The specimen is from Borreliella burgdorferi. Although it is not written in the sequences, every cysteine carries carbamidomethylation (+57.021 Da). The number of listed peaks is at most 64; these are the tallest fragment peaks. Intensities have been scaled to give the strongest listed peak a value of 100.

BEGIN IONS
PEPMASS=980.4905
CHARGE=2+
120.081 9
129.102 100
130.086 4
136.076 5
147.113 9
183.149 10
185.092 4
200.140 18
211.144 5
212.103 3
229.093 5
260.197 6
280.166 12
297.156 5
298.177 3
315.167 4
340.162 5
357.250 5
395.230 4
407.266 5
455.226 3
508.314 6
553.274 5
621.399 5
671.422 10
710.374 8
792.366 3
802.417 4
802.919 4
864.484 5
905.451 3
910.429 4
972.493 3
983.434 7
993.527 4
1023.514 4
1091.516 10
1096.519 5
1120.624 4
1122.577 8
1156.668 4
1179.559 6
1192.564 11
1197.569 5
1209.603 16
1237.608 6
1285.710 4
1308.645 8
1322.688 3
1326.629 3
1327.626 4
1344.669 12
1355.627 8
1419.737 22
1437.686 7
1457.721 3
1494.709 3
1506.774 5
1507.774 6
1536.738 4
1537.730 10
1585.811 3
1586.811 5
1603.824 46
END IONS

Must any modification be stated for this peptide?
Yes. The peptide carries the following: acetylation on the N-terminus.

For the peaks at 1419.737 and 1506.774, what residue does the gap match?
The distance between the peaks is 87.037, which fits the residue mass of serine (S), 87.032.

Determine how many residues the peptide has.
Residue count: 17.

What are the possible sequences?
(ac)-DAKPSPISEENELTFIK (90%)

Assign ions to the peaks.
120.081 is F immonium | 129.102 is y1-H2O | 130.086 is y1-NH3 | 147.113 is y1 | 260.197 is y2 | 280.166 is internal SPI-H2O | 298.177 is internal SPI | 395.230 is internal PSPI | 407.266 is y3 | 508.314 is y4 | 553.274 is y9-NH3 2+ | 621.399 is y5 | 710.374 is y12 2+ | 802.417 is y14 2+ | 802.919 is y14 2+ iso1 | 864.484 is y7 | 993.527 is y8 | 1096.519 is b10 | 1122.577 is y9 | 1209.603 is y10 | 1322.688 is y11 | 1419.737 is y12 | 1506.774 is y13 | 1507.774 is y13 iso1 | 1585.811 is y14-H2O | 1586.811 is y14-NH3 | 1603.824 is y14

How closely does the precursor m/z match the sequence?
The theoretical m/z is 980.4991, which gives an error of -8.8 ppm.

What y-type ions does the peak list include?
y1, y2, y3, y4, y5, y7, y8, y9, y10, y11, y12, y13 and y14.

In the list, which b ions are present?
b10.

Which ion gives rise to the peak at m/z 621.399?
m/z: 621.399 | Ion: y5 | Description: the last 5 residues (LTFIK), charge 1+